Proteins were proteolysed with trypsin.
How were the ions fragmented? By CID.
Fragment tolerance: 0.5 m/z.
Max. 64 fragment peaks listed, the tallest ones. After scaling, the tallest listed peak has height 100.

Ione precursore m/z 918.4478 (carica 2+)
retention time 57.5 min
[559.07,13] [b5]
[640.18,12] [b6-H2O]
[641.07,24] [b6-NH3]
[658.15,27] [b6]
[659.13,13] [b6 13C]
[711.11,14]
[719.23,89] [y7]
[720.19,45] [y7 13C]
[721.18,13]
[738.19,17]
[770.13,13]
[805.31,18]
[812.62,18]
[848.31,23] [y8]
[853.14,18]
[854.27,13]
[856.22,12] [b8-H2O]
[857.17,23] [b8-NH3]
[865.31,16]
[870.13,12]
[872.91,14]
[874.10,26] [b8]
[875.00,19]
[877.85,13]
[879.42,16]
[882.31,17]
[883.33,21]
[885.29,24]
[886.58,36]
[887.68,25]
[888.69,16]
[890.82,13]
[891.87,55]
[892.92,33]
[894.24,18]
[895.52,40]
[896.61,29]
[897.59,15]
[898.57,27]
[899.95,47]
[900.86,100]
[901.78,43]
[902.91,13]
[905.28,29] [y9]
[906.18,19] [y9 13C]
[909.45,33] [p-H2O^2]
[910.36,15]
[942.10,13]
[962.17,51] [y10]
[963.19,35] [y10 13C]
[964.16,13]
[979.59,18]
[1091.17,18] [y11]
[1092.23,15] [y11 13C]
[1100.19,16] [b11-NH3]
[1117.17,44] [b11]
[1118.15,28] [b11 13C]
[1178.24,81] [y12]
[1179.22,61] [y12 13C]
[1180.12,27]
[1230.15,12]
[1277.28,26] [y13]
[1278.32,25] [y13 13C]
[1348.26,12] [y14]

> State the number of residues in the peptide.
18 amino acid residues.

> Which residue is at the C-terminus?
Lysine, K.

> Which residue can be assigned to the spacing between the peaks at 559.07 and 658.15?
The gap comes to 99.08. The residue that fits is valine (V), residue mass 99.07.

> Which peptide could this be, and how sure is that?
* MENLAVSEGGEPSFAGLK: firm, 99%

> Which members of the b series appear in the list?
b5, b6, b8 and b11.

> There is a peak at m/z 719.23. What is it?
The signal at m/z 719.23 is annotated y7: the last 7 residues (PSFAGLK), charge 1+.

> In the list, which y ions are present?
y7, y8, y9, y10, y11, y12, y13 and y14.